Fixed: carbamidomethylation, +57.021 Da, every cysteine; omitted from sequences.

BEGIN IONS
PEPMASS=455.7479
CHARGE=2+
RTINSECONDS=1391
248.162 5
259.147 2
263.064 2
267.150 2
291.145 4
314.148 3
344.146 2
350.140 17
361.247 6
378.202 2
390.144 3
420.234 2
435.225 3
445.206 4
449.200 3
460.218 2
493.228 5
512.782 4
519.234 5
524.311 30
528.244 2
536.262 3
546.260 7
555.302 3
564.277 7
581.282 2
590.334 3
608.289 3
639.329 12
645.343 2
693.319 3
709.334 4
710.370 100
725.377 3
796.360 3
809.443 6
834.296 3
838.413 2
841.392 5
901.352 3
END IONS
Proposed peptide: TVADYITK, 99%
Modified residues: none | Share of listed intensity explained: 54% | Bonds covered: 5 of 7 | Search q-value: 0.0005 | Organism: Flavobacterium johnsoniae | Neutral mass: 909.481 Da | Residues whose order the peaks leave open: A3-D4, T7-K8
Marked peaks: y2 = 248.162; y3 = 361.247; y4 = 524.311; y6 = 710.370; y7 = 809.443; int. YIT = 378.202; int. DYIT = 493.228

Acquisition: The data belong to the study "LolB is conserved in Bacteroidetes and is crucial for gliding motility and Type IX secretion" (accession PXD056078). The sample was sourced from Flavobacterium johnsoniae. enzyme=trypsin. Which instrument? timsTOF Pro.